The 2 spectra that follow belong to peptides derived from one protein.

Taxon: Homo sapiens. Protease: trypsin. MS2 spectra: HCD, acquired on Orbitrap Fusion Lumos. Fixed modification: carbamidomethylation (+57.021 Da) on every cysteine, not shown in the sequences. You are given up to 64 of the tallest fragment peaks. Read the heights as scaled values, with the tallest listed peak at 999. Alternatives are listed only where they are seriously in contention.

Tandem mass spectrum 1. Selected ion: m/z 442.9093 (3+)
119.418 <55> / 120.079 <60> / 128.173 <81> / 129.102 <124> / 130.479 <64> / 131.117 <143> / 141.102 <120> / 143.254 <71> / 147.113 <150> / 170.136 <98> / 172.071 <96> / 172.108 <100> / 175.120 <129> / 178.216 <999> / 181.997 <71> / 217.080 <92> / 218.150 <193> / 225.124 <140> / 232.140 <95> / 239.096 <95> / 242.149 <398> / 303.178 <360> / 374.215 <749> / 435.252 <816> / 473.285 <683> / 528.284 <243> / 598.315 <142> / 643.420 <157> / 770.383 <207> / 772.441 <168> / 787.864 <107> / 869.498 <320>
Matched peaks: 175.120 (y1+) | 232.140 (y2+) | 303.178 (y3+) | 374.215 (y4+) | 473.285 (y5+) | 772.441 (y7+) | 869.498 (y8+) | 435.252 (y8++) | 242.149 (b2+) | 598.315 (y11-H2O++) | 225.124 (b2-NH3+) | 217.080 (internal ES)
Top hit: IQESPGK[+114.0429]VAAGR (prob. 99%)

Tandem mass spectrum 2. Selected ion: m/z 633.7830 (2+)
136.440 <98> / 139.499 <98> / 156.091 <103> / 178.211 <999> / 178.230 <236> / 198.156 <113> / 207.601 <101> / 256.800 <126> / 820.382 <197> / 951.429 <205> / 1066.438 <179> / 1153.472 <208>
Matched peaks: 820.382 (y5+) | 951.429 (y6+) | 1066.438 (y7+) | 1153.472 (y8+)
Top hit: ISDMCK[+114.0429]ENR (prob. 99%)

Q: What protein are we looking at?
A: DNA replication licensing factor MCM2 (MCM2, P49736).

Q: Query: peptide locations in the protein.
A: ISDMCKENR (219-227), IQESPGKVAAGR (378-389).

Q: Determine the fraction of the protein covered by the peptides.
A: Covered residues: 21/904 (2%).